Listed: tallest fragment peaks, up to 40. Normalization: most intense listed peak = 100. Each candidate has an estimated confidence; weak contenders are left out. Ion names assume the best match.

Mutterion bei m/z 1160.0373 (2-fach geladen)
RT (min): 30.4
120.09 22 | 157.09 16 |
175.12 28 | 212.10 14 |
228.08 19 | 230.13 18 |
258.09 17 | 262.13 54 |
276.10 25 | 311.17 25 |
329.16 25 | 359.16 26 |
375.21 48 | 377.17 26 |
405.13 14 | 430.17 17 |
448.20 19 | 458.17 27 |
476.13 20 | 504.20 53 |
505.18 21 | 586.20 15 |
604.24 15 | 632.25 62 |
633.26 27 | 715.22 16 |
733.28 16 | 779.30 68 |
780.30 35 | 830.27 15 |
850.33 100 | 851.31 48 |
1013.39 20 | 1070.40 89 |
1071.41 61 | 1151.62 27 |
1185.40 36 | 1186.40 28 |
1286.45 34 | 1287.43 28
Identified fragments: {"y7": 850.33, "y9": 1070.40, "y6": 779.30, "y5": 632.25, "y9 iso1": 1071.41, "y2": 262.13, "y4": 504.20, "y3": 375.21, "y7 iso1": 851.31, "y10": 1185.40, "y6 iso1": 780.30, "y11": 1286.45, "y10 iso1": 1186.40, "y1": 175.12, "y11 iso1": 1287.43, "b5-H2O": 458.17, "y5 iso1": 633.26, "b4-H2O": 311.17, "b4": 329.16, "imm. F": 120.09, "y4 iso1": 505.18, "y8": 1013.39, "b5": 476.13, "b3": 228.08, "a5": 448.20, "b7": 733.28, "b7-H2O": 715.22, "b2": 157.09, "b6-H2O": 586.20, "b8-NH3": 830.27, "b6": 604.24}
Candidate sequences: {"VGATFQENWTDGYAFQELSR": "99%"}
Formula: C104H147N27O34
Monoisotopic mass: 2318.0604 Da
Mass error: -0.1 ppm
Intensity explained: 85%
Backbone bonds with an ion: 17 of 19

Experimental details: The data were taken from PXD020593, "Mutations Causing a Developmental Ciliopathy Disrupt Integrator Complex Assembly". The study's record names Drosophila melanogaster and Homo sapiens. Conditions of this sample: strain: S2. Cleavage enzyme: trypsin. The experiment used Orbitrap Fusion as its mass spectrometer. Fragments were measured at unit resolution, so match them within 0.5 m/z.